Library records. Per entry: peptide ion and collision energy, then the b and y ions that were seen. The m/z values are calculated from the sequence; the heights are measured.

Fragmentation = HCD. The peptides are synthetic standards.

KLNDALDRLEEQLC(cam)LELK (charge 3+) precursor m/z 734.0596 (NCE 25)
147.113	18	y1+
242.186	17	b2+
260.197	49	y2+
389.239	5	y3+
463.756	5	b8++
471.256	24	b4+
502.324	2	y4+
520.298	4	b9++
584.820	10	b10++
649.341	12	b11++
655.377	3	b6+
662.354	4	y5+
713.370	8	b12++
715.887	19	y11++
769.912	19	b13++
770.404	18	b7+
773.401	13	y12++
775.438	4	y6+
829.943	14	y13++
849.928	16	b14++
865.461	47	y14++
903.497	6	y7+
906.470	10	b15++
922.975	17	y15++
970.991	84	b16++
979.996	98	y16++
1027.533	21	b17++
1032.539	5	y8+
1036.538	100	y17++

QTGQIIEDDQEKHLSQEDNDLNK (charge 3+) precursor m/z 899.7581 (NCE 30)
147.113	16	y1+
230.114	32	b2+
261.156	47	y2+
287.135	65	b3+
374.240	31	y3+
415.194	24	b4+
489.267	9	y4+
528.278	11	b5+
603.310	31	y5+
656.810	17	y11++
718.337	15	y6+
720.857	13	y12++
785.379	6	y13++
818.402	3	b14++
847.379	18	y7+
849.408	18	y14++
906.922	25	y15++
964.435	32	y16++
975.438	11	y8+
1028.956	62	y17++
1047.982	3	b18++
1062.470	51	y9+
1085.498	100	y18++
1142.040	41	y19++
1175.554	24	y10+
1206.070	4	y20++
1234.580	30	y21++
1257.559	6	b11+
1285.104	7	y22++
1312.613	29	y11+
1440.708	5	y12+

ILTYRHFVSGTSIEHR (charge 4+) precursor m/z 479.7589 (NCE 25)
175.119	6	y1+
227.175	79	b2+
277.656	4	y4++
312.178	18	y2+
400.206	11	y7++
441.220	38	y3+
443.723	14	y8++
554.305	5	y4+
563.953	100	y14+++
601.648	50	y15+++
638.346	5	b11++
641.337	5	y5+
681.862	17	b12++
799.406	6	y7+
886.438	15	y8+

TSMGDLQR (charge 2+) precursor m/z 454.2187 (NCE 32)
175.119	15	y1+
189.087	30	b2+
303.178	5	y2+
320.127	1	b3+
360.179	4	y6++
403.695	1	y7++
416.262	37	y3+
492.176	1	b5+
531.289	11	y4+
588.310	100	y5+
719.350	79	y6+
806.383	23	y7+

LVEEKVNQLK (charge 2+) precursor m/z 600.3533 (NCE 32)
147.113	31	y1+
213.160	92	b2+
260.197	18	y2+
342.202	15	b3+
365.235	8	y6++
388.255	7	y3+
406.729	1	b7++
429.756	12	y7++
470.759	4	b8++
471.245	10	b4+
494.277	44	y8++
502.298	40	y4+
527.301	1	b9++
543.811	72	y9++
599.340	7	b5+
601.367	47	y5+
698.408	8	b6+
729.462	36	y6+
812.451	4	b7+
858.504	41	y7+
940.510	10	b8+
987.547	100	y8+
1053.594	4	b9+
1086.615	9	y9+

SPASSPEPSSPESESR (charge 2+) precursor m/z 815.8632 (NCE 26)
175.119	2	y1+
185.092	8	b2+
256.129	17	b3+
262.151	6	y2+
343.161	16	b4+
391.194	1	y3+
430.193	34	b5+
478.226	4	y4+
488.223	5	y9++
527.246	1	b6+
601.270	24	y11++
644.786	14	y12++
656.289	24	b7+
688.302	5	y13++
704.321	15	y6+
723.821	4	y14++
772.347	11	y15++
791.353	5	y7+
840.373	2	b9+
878.385	3	y8+
927.405	6	b10+
975.438	59	y9+
1104.480	6	y10+
1153.501	1	b12+
1201.533	100	y11+
1288.565	19	y12+
1369.575	2	b14+
1375.597	10	y13+
1446.634	5	y14+

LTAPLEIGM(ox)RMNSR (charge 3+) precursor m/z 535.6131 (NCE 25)
175.119	3	y1+
215.139	21	b2+
286.176	1	b3+
383.229	1	b4+
434.200	4	y7++
490.742	5	y8++
555.263	8	y9++
611.805	10	y10++
615.323	1	b11++
660.332	100	y11++
695.850	95	y12++
715.860	1	b13++
746.374	44	y13++
795.461	1	b8+

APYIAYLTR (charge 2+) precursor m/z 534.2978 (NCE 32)
169.097	32	b2+
175.119	6	y1+
276.167	4	y2+
332.160	26	b3+
368.721	1	y6++
389.251	7	y3+
445.245	10	b4+
450.253	1	y7++
498.779	34	y8++
516.282	3	b5+
552.314	30	y4+
623.351	100	y5+
679.345	1	b6+
736.435	73	y6+
899.499	70	y7+
996.551	6	y8+

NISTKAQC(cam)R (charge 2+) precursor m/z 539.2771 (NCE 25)
175.119	6	y1+
228.134	45	b2+
315.166	8	b3+
331.674	2	y5++
335.150	3	y2+
382.198	4	y6++
425.714	86	y7++
463.208	8	y3+
482.256	14	y8++
534.245	34	y4+
544.309	3	b5+
615.346	2	b6+
662.340	12	y5+
743.405	3	b7+
763.388	21	y6+
850.420	100	y7+
903.435	1	b8+